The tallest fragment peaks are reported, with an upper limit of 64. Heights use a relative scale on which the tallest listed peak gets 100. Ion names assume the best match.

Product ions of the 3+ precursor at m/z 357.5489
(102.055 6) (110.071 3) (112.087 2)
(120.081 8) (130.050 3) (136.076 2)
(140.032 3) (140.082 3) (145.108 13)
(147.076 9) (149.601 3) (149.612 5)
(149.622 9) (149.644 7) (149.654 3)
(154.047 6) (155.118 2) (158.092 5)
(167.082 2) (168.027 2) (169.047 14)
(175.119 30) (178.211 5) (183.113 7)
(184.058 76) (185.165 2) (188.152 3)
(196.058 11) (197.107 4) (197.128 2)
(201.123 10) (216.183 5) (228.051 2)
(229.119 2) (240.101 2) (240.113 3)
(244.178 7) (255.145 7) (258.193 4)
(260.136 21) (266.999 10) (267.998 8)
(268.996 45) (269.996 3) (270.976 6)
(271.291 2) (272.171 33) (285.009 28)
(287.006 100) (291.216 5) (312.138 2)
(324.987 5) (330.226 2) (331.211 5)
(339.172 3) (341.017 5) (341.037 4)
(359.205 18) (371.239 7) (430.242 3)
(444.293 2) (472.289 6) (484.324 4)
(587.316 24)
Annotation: 112.087: imm(R-NH3); 145.108: cleaved tag; 158.092: y1-NH3; 175.119: y1; 255.145: y2-NH3; 260.136: b1; 272.171: y2; 331.211: a2; 359.205: b2; 371.239: y3; 444.293: a3; 472.289: b3; 484.324: y4; 587.316: b4
What it could be:
  [+144.1021]-DVLDLVPR 99%
Modifications: an iTRAQ 4-plex tag on the N-terminus
Theoretical neutral mass: 1069.6253 Da
Mass error: -0.4 ppm
Bond coverage: 7 of 7
Observed mass: 1069.625 Da
Order not fixed by the main ion series: none

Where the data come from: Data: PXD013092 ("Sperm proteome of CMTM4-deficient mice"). The sample analysed here came from Mus musculus. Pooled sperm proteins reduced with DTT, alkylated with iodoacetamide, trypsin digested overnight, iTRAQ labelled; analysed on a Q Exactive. Conditions of this sample: material: sperm; itraq mix: Cmtm4 knockout and wild type. Digestion: trypsin. Instrument: Q Exactive.